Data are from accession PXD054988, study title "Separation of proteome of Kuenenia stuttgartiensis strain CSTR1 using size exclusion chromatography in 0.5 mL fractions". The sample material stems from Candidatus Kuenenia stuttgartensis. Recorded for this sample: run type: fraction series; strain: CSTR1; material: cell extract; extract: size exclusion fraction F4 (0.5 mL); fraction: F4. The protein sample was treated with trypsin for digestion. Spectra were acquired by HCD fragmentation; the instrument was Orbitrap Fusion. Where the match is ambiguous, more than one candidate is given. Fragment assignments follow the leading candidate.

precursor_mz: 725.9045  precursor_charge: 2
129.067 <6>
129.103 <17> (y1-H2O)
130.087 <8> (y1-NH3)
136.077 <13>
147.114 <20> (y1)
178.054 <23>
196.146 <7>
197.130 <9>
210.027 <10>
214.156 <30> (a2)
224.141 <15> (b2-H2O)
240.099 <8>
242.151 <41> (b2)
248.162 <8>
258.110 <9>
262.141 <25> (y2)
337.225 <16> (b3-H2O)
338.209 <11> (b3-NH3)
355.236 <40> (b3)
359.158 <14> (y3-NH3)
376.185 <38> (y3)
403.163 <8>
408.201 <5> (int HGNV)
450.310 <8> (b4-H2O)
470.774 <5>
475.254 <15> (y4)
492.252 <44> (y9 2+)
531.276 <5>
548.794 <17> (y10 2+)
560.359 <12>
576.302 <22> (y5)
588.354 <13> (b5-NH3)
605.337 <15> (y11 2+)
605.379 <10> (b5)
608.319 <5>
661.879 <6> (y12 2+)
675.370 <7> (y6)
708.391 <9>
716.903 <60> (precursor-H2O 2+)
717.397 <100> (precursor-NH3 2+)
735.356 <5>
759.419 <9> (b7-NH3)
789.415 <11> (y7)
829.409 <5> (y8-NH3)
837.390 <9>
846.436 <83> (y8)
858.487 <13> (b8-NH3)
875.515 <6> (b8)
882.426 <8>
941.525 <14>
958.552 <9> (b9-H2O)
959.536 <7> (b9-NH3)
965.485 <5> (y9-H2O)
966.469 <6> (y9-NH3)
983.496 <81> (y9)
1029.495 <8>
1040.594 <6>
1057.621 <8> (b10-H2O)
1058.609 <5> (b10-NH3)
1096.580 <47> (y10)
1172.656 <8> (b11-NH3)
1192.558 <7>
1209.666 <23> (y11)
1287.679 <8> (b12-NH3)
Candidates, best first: {"QLILHGNVTVNDK": 0.99}
Modified residues: none
Molecular formula: C63H107N19O20
Monoisotopic mass: 1449.7940 Da
Precursor error: +0.3 ppm
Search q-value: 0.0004
Observed mass: 1449.794 Da
Order not fixed by the main ion series: none